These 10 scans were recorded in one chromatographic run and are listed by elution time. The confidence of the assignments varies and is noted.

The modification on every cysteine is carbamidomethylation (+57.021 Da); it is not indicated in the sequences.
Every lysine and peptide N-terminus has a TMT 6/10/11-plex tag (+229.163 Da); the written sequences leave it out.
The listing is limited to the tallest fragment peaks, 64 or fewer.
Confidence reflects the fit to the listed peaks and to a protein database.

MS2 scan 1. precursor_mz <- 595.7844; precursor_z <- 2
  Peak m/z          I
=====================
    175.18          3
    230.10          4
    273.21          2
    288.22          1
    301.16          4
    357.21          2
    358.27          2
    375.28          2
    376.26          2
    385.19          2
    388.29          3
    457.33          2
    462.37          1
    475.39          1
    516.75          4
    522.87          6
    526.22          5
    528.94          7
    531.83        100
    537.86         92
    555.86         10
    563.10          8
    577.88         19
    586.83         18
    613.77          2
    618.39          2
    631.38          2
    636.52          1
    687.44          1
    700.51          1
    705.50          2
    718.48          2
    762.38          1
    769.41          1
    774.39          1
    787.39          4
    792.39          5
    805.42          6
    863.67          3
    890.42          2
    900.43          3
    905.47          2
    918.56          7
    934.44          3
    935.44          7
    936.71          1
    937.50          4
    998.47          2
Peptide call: ASS(ph)SSSSIR
Confidence: 45%
Other possibilities: ASSS(ph)SSSIR (confidence 30%); ASSSS(ph)SSIR (confidence 20%)
Annotated peaks for the leading candidate: 586.83 -> prec-H2O^2, 918.56 -> b8-H3PO4, 805.42 -> b7-H3PO4, 792.39 -> y8-H3PO4, 301.16 -> b1, 175.18 -> y1, 388.29 -> b2, 375.28 -> y3, 358.27 -> y3-NH3, 357.21 -> y3-H2O, 705.50 -> y7-H3PO4, 718.48 -> b6-H3PO4, 457.33 -> b3-H3PO4, 631.38 -> b5-H3PO4

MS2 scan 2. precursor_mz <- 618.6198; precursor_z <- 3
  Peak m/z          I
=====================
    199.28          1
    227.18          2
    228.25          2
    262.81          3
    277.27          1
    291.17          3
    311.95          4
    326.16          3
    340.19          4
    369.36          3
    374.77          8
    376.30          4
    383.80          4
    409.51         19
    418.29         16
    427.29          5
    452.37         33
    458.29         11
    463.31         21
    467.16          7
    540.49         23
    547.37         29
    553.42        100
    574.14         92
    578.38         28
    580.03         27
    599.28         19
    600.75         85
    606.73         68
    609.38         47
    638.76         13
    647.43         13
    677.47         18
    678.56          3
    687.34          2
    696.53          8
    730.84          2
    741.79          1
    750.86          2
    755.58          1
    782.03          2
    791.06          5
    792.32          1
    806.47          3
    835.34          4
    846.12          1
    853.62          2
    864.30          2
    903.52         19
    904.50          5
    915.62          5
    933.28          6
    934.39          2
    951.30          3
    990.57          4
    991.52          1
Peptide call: S(ph)RS(ph)GSSPEVDSK
Confidence: 95%
Annotated peaks: 553.42 -> b2, 452.37 -> y6^2, 578.38 -> y3, 540.49 -> b8-H3PO4^2, 463.31 -> y2, 903.52 -> y6, 677.47 -> y4, 647.43 -> b10-H3PO4^2, 638.76 -> b9^2, 696.53 -> b10^2, 427.29 -> b6-H3PO4^2, 904.50 -> y6 13C, 990.57 -> y7, 376.30 -> y1, 311.95 -> b3-H3PO4^2, 383.80 -> b5-H3PO4^2, 340.19 -> b4-H3PO4^2, 369.36 -> a1, 678.56 -> y4 13C, 806.47 -> y5, 951.30 -> b6, 991.52 -> y7 13C

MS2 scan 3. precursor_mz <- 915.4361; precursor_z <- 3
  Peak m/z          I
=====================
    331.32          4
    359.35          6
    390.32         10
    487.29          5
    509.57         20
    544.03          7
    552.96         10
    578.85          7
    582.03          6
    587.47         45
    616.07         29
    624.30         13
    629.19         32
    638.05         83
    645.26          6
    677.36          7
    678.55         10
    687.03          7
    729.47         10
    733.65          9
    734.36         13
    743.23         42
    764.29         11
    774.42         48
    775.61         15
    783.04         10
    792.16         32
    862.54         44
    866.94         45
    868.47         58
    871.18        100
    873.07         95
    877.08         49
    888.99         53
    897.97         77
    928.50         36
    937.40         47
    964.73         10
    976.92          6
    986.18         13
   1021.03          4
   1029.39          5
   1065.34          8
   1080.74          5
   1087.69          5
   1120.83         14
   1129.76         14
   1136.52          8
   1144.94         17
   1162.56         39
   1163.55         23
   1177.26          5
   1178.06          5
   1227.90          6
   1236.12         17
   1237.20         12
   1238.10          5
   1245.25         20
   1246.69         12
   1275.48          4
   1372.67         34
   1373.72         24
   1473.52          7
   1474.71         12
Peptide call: EQGTESRSS(ph)TPLPTISSSAENTR
Confidence: 45%
Other possibilities: EQGTESRS(ph)STPLPTISSSAENTR (confidence 25%); EQGTESRSST(ph)PLPTISSSAENTR (confidence 20%); EQGTES(ph)RSSTPLPTISSSAENTR (confidence 5%)
Annotated peaks for the leading candidate: 638.05 -> b10-H3PO4^2 or y12^2, 774.42 -> b5, 587.47 -> b9-H3PO4^2, 743.23 -> b12-H3PO4^2, 1162.56 -> y11, 1372.67 -> y13 or b10, 792.16 -> b12^2, 1163.55 -> y11 13C, 509.57 -> b7^2, 1144.94 -> y22-H3PO4^2, 775.61 -> b5 13C, 1129.76 -> y21^2, 734.36 -> y20^3, 986.18 -> y18^2, 764.29 -> y7, 390.32 -> y3, 964.73 -> y9, 783.04 -> b12-H2O^2, 552.96 -> b8^2, 677.36 -> y6, 645.26 -> b4, 582.03 -> y11^2, 359.35 -> b1, 976.92 -> y18-H2O^2, 1080.74 -> y21-H3PO4^2, 487.29 -> b2, 1029.39 -> b18-H3PO4^2, 1178.06 -> b20^2, 1275.48 -> y12, 331.32 -> a1

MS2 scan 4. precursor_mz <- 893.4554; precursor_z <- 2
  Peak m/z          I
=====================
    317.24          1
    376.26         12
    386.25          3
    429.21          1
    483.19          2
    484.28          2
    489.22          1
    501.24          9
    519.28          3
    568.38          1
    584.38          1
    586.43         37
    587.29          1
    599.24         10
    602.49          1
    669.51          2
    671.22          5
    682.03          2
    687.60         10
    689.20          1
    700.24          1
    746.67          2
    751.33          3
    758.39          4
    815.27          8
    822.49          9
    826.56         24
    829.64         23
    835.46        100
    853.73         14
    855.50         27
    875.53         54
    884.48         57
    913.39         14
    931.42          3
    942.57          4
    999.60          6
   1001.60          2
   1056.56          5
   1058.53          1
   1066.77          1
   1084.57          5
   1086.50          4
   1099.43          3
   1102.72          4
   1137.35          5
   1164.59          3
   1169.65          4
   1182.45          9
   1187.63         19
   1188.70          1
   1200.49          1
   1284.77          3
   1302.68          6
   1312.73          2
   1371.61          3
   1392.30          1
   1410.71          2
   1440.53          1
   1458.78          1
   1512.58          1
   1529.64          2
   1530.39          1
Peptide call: SS(ph)DTSGSPATPLK
Confidence: 95%
Annotated peaks: 884.48 -> prec-H2O^2, 586.43 -> y3, 855.50 -> y6, 1187.63 -> y10, 913.39 -> b7-H2O, 376.26 -> y1, 599.24 -> b3, 687.60 -> y4, 501.24 -> b3-H3PO4, 1182.45 -> b10-H2O, 999.60 -> y8, 1302.68 -> y11, 1086.50 -> y9, 1169.65 -> y10-H2O, 942.57 -> y7, 758.39 -> y5, 1099.43 -> b9, 931.42 -> b7, 386.25 -> b2-H3PO4, 1284.77 -> y11-H2O, 1371.61 -> y12-H3PO4, 1001.60 -> b9-H3PO4, 1312.73 -> b12-H3PO4, 669.51 -> y4-H2O, 1188.70 -> y10 13C, 587.29 -> y3 13C, 700.24 -> b4, 1200.49 -> b10

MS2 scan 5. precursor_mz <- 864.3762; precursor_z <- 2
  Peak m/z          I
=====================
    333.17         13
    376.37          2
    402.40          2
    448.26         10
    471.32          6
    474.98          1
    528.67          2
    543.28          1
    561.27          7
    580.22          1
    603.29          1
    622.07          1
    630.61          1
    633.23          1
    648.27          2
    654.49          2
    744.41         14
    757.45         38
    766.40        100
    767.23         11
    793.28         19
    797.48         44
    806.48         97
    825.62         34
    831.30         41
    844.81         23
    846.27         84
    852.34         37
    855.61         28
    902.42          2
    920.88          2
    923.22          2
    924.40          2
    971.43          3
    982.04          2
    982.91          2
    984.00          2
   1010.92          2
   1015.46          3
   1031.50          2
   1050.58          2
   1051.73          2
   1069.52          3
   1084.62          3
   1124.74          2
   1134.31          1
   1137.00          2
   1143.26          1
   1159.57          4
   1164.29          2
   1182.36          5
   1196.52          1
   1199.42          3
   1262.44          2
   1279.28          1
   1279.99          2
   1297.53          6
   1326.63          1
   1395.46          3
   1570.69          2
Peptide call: TAS(ph)GSSVTS(ph)LDGTR
Confidence: 25%
Other possibilities: TAS(ph)GSS(ph)VTSLDGTR (confidence 15%); TAS(ph)GS(ph)SVTSLDGTR (confidence 10%); TAS(ph)GSSVT(ph)SLDGTR (confidence 10%)
Annotated peaks for the leading candidate: 855.61 -> prec-H2O^2, 333.17 -> y3, 448.26 -> y4, 561.27 -> y5, 1297.53 -> b11-H3PO4, 471.32 -> b3-H3PO4, 1159.57 -> y11, 1395.46 -> b11, 1015.46 -> y9, 1069.52 -> b9-H3PO4, 902.42 -> b8-H3PO4

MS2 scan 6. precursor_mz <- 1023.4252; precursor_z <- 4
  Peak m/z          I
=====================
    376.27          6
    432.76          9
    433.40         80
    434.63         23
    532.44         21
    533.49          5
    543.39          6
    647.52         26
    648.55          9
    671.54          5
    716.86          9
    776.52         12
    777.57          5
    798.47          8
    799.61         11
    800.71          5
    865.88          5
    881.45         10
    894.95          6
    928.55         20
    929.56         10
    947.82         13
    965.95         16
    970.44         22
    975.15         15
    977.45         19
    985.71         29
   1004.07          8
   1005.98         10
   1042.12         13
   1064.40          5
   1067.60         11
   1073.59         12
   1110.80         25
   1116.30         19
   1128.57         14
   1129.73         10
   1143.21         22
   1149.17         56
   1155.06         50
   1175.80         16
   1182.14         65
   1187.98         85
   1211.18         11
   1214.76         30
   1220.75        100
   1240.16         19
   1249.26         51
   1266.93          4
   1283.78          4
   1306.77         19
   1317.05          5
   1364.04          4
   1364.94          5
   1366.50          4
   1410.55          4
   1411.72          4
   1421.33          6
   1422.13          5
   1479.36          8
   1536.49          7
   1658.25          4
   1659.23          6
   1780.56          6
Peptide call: ALEQQEAES(ph)DSS(ph)DTEEKDDDDDDEEDVGK
Confidence: 35%
Other possibilities: ALEQQEAES(ph)DS(ph)SDTEEKDDDDDDEEDVGK (confidence 35%); ALEQQEAESDS(ph)S(ph)DTEEKDDDDDDEEDVGK (confidence 10%); ALEQQEAES(ph)DSSDT(ph)EEKDDDDDDEEDVGK (confidence 10%)
Annotated peaks for the leading candidate: 433.40 -> y2, 647.52 -> y4, 532.44 -> y3, 928.55 -> b6, 1128.57 -> b8, 776.52 -> y5, 799.61 -> b5, 1129.73 -> b8 13C, 929.56 -> b6 13C, 648.55 -> y4 13C, 798.47 -> y12^2, 1536.49 -> b22^2, 543.39 -> b3, 1421.33 -> b20^2, 376.27 -> y1, 671.54 -> b4, 800.71 -> b5 13C, 533.49 -> y3 13C, 777.57 -> y5 13C, 1410.55 -> b10, 1411.72 -> b10 13C, 1658.25 -> b24^2

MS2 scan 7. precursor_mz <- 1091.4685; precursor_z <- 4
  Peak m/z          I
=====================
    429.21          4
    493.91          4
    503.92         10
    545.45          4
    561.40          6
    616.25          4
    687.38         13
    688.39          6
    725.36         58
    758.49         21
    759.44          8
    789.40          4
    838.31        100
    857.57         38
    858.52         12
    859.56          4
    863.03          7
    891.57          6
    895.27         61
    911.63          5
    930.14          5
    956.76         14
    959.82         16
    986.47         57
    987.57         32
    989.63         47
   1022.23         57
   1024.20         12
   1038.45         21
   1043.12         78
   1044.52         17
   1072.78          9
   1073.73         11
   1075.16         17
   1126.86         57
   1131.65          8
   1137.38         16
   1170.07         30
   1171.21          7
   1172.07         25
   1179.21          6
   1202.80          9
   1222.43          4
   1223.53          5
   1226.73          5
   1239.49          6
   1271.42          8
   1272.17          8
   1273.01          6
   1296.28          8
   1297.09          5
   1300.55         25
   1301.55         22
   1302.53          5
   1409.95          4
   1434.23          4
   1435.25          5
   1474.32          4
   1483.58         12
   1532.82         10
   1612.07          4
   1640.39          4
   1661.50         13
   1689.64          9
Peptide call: EGEAAAVEGPCPS(ph)QES(ph)LSQEENPEPTEDERSEEK
Confidence: 50%
Other possibilities: EGEAAAVEGPCPS(ph)QESLS(ph)QEENPEPTEDERSEEK (confidence 40%); EGEAAAVEGPCPSQES(ph)LS(ph)QEENPEPTEDERSEEK (confidence 10%)
Annotated peaks for the leading candidate: 895.27 -> y13^2, 986.47 -> b8, 1022.23 -> y23^3, 1126.86 -> y26^3, 989.63 -> y22^3, 857.57 -> b7, 987.57 -> b8 13C, 1300.55 -> b11, 1301.55 -> b11 13C, 758.49 -> b6, 1075.16 -> y24^3 or y25-H3PO4^3, 959.82 -> y14^2, 687.38 -> b5, 1483.58 -> y22^2, 858.52 -> b7 13C, 1024.20 -> y15^2, 503.92 -> y6^2, 1202.80 -> y28^3, 1689.64 -> y26^2, 1271.42 -> y19^2, 1296.28 -> b22-H3PO4^2, 1131.65 -> y17^2, 759.44 -> b6 13C, 688.39 -> b5 13C, 561.40 -> y7^2, 1179.21 -> y18-H2O^2, 1223.53 -> b20^2, 1222.43 -> y19-H3PO4^2, 1640.39 -> y26-H3PO4^2, 616.25 -> b4, 789.40 -> y11^2, 545.45 -> b3

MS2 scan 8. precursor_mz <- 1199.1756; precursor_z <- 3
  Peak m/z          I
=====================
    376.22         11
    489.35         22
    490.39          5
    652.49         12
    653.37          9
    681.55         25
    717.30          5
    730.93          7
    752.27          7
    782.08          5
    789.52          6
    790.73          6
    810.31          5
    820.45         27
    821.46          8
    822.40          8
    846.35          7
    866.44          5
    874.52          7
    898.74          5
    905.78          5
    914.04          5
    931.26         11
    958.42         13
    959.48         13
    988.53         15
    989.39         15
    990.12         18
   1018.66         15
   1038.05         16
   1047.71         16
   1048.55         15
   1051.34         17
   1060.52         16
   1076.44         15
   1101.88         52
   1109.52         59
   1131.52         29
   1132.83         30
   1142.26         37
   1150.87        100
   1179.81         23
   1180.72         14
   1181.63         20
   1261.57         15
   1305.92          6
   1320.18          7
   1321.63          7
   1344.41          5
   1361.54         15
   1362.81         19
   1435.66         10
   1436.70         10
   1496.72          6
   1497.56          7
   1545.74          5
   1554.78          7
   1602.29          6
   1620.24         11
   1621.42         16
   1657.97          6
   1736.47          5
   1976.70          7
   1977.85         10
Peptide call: GEADDEDDDEDGQDNQGTVTEGSS(ph)PAYLK
Confidence: 85%
Other possibilities: GEADDEDDDEDGQDNQGTVTEGS(ph)SPAYLK (confidence 10%)
Annotated peaks for the leading candidate: 1131.52 -> y8, 820.45 -> y5, 681.55 -> y10^2, 489.35 -> y2, 1362.81 -> y11-H3PO4, 1076.44 -> b8, 988.53 -> y16^2, 1361.54 -> y10, 1261.57 -> b22^2, 652.49 -> y3, 931.26 -> y15^2, 376.22 -> y1, 821.46 -> y5 13C, 846.35 -> b6, 1497.56 -> y25^2, 730.93 -> y11^2, 717.30 -> b5, 490.39 -> y2 13C

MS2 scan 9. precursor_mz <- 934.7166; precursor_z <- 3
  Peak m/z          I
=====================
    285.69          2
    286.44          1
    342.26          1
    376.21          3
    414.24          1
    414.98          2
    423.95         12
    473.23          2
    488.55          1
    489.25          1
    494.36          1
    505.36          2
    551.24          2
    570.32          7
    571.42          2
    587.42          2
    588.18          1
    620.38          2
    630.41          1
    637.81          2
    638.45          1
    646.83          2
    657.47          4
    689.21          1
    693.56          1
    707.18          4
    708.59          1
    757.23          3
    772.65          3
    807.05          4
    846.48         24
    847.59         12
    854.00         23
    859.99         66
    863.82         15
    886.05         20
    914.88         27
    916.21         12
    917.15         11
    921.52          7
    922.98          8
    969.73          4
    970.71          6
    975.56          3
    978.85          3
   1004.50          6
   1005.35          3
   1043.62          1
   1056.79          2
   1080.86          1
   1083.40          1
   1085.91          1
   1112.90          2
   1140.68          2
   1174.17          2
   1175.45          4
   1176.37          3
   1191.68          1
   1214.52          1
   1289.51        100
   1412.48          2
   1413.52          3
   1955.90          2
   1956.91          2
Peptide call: AISEDS(ph)GCDS(ph)VTDTEPEDEK
Confidence: 65%
Other possibilities: AIS(ph)EDSGCDS(ph)VTDTEPEDEK (confidence 10%); AISEDS(ph)GCDSVT(ph)DTEPEDEK (confidence 5%)
Annotated peaks for the leading candidate: 846.48 -> y5, 863.82 -> b13^2, 847.59 -> y5 13C, 423.95 -> y5^2, 707.18 -> b11-H3PO4^2, 657.47 -> b10-H3PO4^2, 975.56 -> y6, 757.23 -> b12-H3PO4^2, 376.21 -> y1, 620.38 -> y3, 1412.48 -> b11-H3PO4, 505.36 -> y2, 1140.68 -> b18-H2O^2, 1955.90 -> b16-H3PO4

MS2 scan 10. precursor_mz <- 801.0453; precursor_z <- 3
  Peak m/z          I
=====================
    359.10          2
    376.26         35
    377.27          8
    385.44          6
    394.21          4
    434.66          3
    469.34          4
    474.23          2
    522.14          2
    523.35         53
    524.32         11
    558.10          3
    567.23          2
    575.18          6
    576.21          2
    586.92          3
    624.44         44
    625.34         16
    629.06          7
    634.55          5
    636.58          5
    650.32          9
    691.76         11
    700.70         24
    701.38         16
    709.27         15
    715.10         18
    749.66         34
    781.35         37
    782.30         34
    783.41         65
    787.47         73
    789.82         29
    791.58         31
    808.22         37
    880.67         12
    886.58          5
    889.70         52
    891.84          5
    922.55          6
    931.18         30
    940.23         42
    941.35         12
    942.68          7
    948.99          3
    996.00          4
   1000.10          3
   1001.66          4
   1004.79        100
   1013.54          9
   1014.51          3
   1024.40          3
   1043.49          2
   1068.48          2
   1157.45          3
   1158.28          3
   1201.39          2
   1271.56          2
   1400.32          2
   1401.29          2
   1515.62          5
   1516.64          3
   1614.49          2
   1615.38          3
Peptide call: GS(ph)LTGSETDNEDVYTFK
Confidence: 95%
Annotated peaks: 787.47 -> y4, 523.35 -> y2, 889.70 -> b14^2, 624.44 -> y3, 940.23 -> b15^2, 808.22 -> b13^2, 376.26 -> y1, 931.18 -> b15-H2O^2, 700.70 -> b11^2, 625.34 -> y3 13C, 709.27 -> b12-H3PO4^2, 880.67 -> b14-H2O^2, 524.32 -> y2 13C, 691.76 -> b11-H2O^2, 1013.54 -> b16^2, 650.32 -> b4-H2O, 377.27 -> y1 13C, 886.58 -> y5, 1515.62 -> b12, 394.21 -> y4^2, 469.34 -> b3-H3PO4, 1001.66 -> y6, 1157.45 -> b9, 1024.40 -> b8-H2O, 1158.28 -> b9 13C, 567.23 -> b3, 1271.56 -> b10

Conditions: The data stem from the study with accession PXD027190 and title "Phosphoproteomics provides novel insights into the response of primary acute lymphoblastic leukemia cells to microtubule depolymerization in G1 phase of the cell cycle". Taxonomy: Homo sapiens. Conditions of this sample: strain: ALL-5 primary acute lymphoblastic leukemia cells; material: cells (G1 phase, elutriated); health: acute lymphoblastic leukemia; medium: Iscove's Modified Dulbecco's Medium with supplements; extract: phosphopeptide enriched (TiO2 and Fe-NTA). Protein cleavage by trypsin. MS instrument: Orbitrap Fusion Lumos. MS2 resolution: low (0.5 m/z tolerance).